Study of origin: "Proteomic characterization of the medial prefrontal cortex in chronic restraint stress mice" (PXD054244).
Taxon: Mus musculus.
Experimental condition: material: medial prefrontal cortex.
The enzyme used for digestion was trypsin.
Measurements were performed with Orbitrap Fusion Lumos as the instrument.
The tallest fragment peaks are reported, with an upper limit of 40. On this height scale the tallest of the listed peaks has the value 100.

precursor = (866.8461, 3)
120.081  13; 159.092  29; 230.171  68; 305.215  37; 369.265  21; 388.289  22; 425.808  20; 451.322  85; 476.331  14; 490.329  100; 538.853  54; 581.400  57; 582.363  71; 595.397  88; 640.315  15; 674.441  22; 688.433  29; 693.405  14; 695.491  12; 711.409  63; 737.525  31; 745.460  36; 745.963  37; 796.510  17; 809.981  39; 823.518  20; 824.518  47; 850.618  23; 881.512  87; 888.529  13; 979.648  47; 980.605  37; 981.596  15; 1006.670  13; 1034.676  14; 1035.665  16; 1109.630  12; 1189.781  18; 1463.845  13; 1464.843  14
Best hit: [TMTpro]-K[TMTpro]LEPIWNEVGLEMK[TMTpro]
Certainty: near certain, 99%
PTMs: a TMTpro tag on the N-terminus, a TMTpro tag on K1 and a TMTpro tag on K14
Backbone bonds with an ion: 12 of 13
Organism: Mus musculus
Measured neutral mass: 2597.516 Da
Ion assignments: 159.09 -> imm. W, 305.22 -> intact tag, 369.27 -> b1++, 425.81 -> b2++, 451.32 -> y1+, 490.33 -> b3++, 538.85 -> b4++, 582.36 -> y2+, 595.40 -> b5++, 640.32 -> PIWNE internal, 688.43 -> b6++, 693.41 -> y3-H2O+, 711.41 -> y3+, 737.53 -> b1+, 745.46 -> b7++, 745.96 -> b7++ 13C, 809.98 -> b8++, 881.51 -> y5+, 979.65 -> b3+, 1109.63 -> y7+, 1189.78 -> b5+